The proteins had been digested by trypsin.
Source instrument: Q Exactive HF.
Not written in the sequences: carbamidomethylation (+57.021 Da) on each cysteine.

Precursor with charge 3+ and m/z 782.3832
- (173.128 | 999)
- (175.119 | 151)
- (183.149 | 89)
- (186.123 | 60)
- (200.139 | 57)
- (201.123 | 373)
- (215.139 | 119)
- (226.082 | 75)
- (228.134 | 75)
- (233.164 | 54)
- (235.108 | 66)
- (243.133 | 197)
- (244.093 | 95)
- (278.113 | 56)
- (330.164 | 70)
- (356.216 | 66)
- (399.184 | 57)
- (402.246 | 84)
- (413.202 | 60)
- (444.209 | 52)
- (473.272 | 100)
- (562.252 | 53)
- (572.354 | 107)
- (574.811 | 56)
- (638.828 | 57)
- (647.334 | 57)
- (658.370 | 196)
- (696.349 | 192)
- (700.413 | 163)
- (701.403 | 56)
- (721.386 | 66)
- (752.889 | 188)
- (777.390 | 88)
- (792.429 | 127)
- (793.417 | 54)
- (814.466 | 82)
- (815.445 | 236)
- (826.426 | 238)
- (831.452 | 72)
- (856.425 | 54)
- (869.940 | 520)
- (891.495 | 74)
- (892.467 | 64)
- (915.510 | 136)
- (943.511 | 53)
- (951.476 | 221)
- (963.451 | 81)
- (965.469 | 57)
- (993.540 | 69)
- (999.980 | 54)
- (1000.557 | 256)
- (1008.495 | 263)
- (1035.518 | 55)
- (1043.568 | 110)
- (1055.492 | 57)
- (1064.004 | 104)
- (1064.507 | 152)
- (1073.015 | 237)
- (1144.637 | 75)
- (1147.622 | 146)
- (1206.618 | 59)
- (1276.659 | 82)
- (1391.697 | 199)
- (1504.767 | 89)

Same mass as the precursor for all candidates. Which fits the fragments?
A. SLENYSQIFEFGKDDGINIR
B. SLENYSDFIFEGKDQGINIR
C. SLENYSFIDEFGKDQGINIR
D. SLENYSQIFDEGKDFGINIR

Best fit: C
Tally of matched b and y ions: 11 for A, 16 for B, 21 for C and 12 for D.

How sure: near certain, 99%
Fragment assignments: a2 (173.13), y1 (175.12), internal GK (186.12), internal IN-28 (200.14), b2 (201.12), internal LE-28 (215.14), internal EN-18 (226.08), internal IN (228.13), internal SF (235.11), internal LE (243.13), internal EN (244.09), internal NY (278.11), b3 (330.16), y3 (402.25), b4 (444.21), y5 (572.35), y11^2 (638.83), y12^2 (696.35), y6 (700.41), y13^2 (752.89), y7 (815.45), y14^2 (826.43), y15^2 (869.94), y16^2 (951.48), b17-18^2 (963.45), y17-17^2 (999.98), y9 (1000.56), y17^2 (1008.50), y18-18^2 (1064.00), y18-17^2 (1064.51), y18^2 (1073.02), y10 (1147.62), y11 (1276.66), y12 (1391.70), y13 (1504.77)